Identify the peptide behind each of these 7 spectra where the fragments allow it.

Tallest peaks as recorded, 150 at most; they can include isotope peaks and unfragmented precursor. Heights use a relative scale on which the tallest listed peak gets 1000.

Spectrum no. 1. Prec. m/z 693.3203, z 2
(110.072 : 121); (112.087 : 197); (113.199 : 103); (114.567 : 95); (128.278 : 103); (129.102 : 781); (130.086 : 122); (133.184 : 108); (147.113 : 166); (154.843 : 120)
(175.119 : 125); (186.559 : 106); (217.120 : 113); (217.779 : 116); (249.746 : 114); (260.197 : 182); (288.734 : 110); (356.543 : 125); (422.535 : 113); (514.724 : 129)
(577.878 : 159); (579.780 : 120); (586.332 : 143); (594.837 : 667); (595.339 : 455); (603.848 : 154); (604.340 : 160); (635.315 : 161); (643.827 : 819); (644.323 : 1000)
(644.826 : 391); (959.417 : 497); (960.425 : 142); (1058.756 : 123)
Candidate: unknown
Observed mass: 1384.626 Da

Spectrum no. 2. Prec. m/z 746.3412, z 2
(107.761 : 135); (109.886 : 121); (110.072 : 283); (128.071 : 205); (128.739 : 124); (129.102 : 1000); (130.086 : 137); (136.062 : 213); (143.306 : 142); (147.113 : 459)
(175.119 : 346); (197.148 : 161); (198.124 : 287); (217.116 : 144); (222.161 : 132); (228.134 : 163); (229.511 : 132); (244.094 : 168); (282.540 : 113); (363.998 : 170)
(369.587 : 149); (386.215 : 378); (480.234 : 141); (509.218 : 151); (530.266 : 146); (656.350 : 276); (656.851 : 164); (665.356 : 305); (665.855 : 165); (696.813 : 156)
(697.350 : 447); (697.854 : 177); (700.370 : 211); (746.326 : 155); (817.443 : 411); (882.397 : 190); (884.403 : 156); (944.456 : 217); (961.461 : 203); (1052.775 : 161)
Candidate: no reliable match
Observed mass: 1490.668 Da

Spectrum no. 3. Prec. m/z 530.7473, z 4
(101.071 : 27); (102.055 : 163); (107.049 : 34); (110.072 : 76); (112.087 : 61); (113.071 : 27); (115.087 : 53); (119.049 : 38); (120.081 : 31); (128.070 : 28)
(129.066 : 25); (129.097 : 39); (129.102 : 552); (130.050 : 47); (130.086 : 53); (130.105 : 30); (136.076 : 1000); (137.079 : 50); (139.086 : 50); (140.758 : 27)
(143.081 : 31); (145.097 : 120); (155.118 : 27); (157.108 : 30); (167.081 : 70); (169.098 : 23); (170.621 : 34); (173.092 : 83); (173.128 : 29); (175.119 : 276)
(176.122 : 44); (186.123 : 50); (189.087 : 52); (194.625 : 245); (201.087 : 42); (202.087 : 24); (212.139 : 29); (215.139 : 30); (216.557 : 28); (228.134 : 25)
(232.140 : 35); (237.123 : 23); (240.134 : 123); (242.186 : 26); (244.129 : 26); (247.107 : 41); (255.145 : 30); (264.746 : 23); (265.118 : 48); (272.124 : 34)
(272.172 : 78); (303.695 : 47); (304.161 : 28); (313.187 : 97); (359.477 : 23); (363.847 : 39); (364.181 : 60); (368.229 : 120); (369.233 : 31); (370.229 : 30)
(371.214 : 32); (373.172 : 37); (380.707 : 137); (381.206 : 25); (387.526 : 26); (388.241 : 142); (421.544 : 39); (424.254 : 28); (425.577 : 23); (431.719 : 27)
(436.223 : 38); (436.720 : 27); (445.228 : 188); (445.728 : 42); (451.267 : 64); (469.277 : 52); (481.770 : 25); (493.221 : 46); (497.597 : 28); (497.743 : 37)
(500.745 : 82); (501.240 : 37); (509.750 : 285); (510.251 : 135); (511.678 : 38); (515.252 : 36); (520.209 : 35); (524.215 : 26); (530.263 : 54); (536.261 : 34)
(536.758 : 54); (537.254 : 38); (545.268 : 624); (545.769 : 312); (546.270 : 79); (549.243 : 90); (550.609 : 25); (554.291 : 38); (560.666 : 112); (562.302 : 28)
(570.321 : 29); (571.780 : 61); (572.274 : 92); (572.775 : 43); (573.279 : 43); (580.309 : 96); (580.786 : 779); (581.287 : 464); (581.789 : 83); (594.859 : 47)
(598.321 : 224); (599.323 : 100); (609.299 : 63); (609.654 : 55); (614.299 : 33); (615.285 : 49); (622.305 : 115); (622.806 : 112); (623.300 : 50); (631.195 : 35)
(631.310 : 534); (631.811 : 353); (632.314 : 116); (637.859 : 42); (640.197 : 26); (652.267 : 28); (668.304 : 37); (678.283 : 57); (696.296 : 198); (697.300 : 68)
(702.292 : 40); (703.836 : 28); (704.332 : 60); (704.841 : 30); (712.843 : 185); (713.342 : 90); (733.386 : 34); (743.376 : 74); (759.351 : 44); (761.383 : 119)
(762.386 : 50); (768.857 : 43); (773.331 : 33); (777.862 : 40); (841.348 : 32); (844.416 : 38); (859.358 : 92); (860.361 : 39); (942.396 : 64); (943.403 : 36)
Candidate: KGS(ph)ITEYTAAEEKEDGRR
Match probability: 95%
Theoretical neutral mass: 2118.9583 Da | Precursor error: +0.8 ppm | Explained intensity: 75% | Bonds covered: 10 of 17 | Protein match: BCL2/adenovirus E1B 19 kDa protein-interacting protein 2 (BNIP2, Q12982) | Protein's organism: Homo sapiens | Observed mass: 2118.960 Da
Interpreted peaks: 102.055: imm. E; 112.087: imm. R-NH3; 115.087: internal-AA-CO; 130.086: y3+++; 136.076: imm. Y; 137.079: imm. Y isotope; 143.081: internal-AA; 145.097: internal-TA-CO; 157.108: y1-H2O; 169.098: b2-NH3; 173.092: internal-TA; 175.119: y1; 176.122: y1 isotope; 186.123: b2; 194.625: y3++; 201.087: internal-AE; 215.139: internal-IT; 237.123: internal-YT-CO; 244.129: internal-TAA; 247.107: internal-YT-H2O; 255.145: b3-H3PO4; 265.118: internal-YT; 272.124: internal-AAE; 363.847: y9+++; 368.229: b4-H3PO4; 369.233: b4-H3PO4 isotope; 370.229: y3-H2O; 371.214: y3-NH3; 373.172: internal-KED; 380.707: y6++; 381.206: y6++ isotope; 387.526: y10+++; 388.241: y3; 431.719: b8-H3PO4++; 436.223: y7-H2O++; 436.720: y7-H2O++ isotope; 445.228: y7++; 445.728: y7++ isotope; 469.277: b5-H3PO4; 500.745: y8-H2O++; 501.240: y8-NH3++; 509.750: y8++; 510.251: y8++ isotope; 536.261: y9-H2O++; 536.758: y9-NH3++; 537.254: y9-NH3++ isotope; 545.268: y9++; 545.769: y9++ isotope; 546.270: y9++ 2nd isotope; 549.243: b5-H2O; 571.780: y10-H2O++; 572.274: y10-NH3++; 572.775: y10-NH3++ isotope; 573.279: y10-NH3++ 2nd isotope; 580.786: y10++; 581.287: y10++ isotope; 581.789: y10++ 2nd isotope; 598.321: b6-H3PO4; 599.323: b6-H3PO4 isotope; 614.299: y5-H2O; 615.285: y5-NH3; 622.305: y11-H2O++; 622.806: y11-H2O++ isotope; 623.300: y11-H2O++ 2nd isotope; 631.310: y11++; 631.811: y11++ isotope; 632.314: y11++ 2nd isotope; 668.304: a6; 678.283: b6-H2O; 696.296: b6; 697.300: b6 isotope; 703.836: y12-H2O++; 704.332: y12-NH3++; 704.841: y12-NH3++ isotope; 712.843: y12++; 713.342: y12++ isotope; 743.376: y6-NH3; 761.383: b7-H3PO4; 762.386: b7-H3PO4 isotope; 768.857: y13-NH3++; 841.348: b7-H2O; 859.358: b7; 860.361: b7 isotope; 942.396: b8-H2O; 943.403: b8-H2O isotope

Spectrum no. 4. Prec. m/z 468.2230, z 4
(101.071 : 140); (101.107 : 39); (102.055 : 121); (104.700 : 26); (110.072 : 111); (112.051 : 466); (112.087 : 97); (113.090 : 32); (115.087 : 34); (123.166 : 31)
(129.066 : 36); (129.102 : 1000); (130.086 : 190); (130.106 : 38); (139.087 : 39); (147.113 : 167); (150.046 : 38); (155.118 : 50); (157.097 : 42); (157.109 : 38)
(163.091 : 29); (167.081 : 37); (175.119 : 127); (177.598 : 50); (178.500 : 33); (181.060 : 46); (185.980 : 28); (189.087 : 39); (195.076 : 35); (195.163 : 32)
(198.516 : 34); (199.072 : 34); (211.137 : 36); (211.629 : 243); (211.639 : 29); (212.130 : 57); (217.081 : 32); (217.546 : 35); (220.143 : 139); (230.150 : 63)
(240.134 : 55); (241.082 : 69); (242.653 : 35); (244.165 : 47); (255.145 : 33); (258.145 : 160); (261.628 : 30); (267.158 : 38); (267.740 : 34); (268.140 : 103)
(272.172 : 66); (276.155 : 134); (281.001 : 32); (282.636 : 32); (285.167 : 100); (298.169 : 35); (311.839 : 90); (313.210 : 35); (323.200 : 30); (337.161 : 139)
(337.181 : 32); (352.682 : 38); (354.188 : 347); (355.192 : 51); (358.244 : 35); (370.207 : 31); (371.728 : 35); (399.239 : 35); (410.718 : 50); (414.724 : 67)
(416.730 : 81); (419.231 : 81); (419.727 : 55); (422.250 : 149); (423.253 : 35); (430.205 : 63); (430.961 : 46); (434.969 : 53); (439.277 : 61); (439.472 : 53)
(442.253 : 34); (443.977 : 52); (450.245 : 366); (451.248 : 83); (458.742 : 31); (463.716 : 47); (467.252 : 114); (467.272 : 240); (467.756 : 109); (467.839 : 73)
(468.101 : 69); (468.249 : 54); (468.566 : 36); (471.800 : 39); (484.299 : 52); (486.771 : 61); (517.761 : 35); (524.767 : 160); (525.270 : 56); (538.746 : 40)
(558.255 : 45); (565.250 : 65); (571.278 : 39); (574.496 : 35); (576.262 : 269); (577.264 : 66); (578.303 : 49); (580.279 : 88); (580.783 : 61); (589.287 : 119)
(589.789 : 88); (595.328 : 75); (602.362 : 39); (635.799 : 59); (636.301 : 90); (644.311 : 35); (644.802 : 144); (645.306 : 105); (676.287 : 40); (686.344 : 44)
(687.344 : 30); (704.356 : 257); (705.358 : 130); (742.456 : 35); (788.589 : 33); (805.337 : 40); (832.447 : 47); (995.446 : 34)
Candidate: QRS(ph)IQEDTKKGNEEK
Match probability: 99%
Theoretical neutral mass: 1868.8629 Da | Precursor error: -0.0 ppm | Explained intensity: 48% | Bonds covered: 10 of 14 | Protein match: EH domain-binding protein 1 (EHBP1, Q8NDI1) | Protein's organism: Homo sapiens | Observed mass: 1868.863 Da
Interpreted peaks: 101.071: a1; 101.107: imm. K; 102.055: imm. E; 112.087: imm. R-NH3; 129.102: y1-H2O; 130.086: y1-NH3; 130.106: y1-H2O isotope; 147.113: y1; 177.598: b3-H3PO4++; 258.145: y2-H2O; 267.158: b2-H2O; 268.140: b2-NH3; 276.155: y2; 285.167: b2; 298.169: b5-H3PO4++; 311.839: y8+++; 352.682: y6++; 354.188: b3-H3PO4; 355.192: b3-H3PO4 isotope; 358.244: internal-TKK; 416.730: y7++; 458.742: y8-NH3++; 463.716: p-H2O++++; 524.767: y9++; 525.270: y9++ isotope; 558.255: y5-H2O; 565.250: b4; 576.262: y5; 577.264: y5 isotope; 580.279: y10-H2O++; 580.783: y10-H2O++ isotope; 589.287: y10++; 589.789: y10++ isotope; 595.328: b5-H3PO4; 644.311: y11-H2O++; 644.802: y11-NH3++; 645.306: y11-NH3++ isotope; 676.287: b5-NH3; 686.344: y6-H2O; 687.344: y6-H2O isotope; 704.356: y6; 705.358: y6 isotope; 832.447: y7

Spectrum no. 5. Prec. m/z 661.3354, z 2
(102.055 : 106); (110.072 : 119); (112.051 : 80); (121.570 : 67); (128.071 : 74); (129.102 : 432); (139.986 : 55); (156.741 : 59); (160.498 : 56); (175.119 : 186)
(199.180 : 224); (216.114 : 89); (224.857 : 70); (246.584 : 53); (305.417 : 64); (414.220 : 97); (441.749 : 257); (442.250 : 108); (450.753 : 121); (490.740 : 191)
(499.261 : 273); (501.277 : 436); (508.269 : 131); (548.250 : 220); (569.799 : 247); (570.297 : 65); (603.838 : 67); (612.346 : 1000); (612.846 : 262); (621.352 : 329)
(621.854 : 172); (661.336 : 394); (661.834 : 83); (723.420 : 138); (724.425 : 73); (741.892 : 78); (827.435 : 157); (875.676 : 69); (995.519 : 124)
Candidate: not identified
Observed mass: 1320.656 Da

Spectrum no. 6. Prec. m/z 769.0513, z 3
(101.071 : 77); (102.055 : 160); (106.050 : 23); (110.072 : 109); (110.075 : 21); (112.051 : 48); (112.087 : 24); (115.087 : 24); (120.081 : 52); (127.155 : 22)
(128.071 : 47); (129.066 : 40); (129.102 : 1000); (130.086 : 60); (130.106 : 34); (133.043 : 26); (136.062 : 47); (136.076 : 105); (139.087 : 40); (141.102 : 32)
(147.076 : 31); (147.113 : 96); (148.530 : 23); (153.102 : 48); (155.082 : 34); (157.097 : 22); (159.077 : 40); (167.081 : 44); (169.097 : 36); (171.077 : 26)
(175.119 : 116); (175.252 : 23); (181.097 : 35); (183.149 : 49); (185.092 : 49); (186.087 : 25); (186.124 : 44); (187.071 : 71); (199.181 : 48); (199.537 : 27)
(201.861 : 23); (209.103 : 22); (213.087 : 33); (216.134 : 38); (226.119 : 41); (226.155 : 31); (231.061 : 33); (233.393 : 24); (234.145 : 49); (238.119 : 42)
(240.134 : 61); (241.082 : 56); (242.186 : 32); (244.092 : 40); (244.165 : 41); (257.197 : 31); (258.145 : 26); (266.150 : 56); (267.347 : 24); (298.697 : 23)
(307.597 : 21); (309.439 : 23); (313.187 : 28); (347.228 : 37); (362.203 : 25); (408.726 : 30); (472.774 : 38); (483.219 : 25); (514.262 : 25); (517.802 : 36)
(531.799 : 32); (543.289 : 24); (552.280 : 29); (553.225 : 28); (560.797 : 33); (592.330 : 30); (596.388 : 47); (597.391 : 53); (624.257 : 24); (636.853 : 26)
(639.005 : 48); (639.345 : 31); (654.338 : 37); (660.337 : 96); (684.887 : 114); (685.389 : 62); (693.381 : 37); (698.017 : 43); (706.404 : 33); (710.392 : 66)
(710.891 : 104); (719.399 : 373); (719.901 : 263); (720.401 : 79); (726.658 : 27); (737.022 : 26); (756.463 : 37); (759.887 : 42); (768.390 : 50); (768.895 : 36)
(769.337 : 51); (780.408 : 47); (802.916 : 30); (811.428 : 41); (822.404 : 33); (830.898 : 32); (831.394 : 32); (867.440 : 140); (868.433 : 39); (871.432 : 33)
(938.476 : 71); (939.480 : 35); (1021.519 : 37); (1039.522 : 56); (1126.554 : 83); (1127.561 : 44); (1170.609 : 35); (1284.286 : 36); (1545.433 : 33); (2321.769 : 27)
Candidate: unassigned
Observed mass: 2304.132 Da

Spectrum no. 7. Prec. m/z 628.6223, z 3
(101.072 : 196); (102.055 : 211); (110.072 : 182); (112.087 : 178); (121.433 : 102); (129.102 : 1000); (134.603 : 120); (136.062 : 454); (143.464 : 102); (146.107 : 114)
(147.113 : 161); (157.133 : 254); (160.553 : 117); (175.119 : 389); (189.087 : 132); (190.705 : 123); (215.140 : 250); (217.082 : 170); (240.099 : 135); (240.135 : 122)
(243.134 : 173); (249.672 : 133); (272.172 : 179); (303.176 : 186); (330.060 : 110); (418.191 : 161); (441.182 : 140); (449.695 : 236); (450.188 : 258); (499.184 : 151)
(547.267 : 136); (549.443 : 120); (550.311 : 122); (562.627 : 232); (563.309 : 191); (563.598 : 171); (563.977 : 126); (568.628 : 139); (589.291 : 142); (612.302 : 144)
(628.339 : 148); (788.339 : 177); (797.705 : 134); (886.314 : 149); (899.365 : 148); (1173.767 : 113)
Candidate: unknown
Observed mass: 1882.845 Da

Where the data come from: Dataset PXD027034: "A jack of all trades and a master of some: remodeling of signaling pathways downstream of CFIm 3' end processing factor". Sample species: Homo sapiens. Spectra from Q Exactive HF.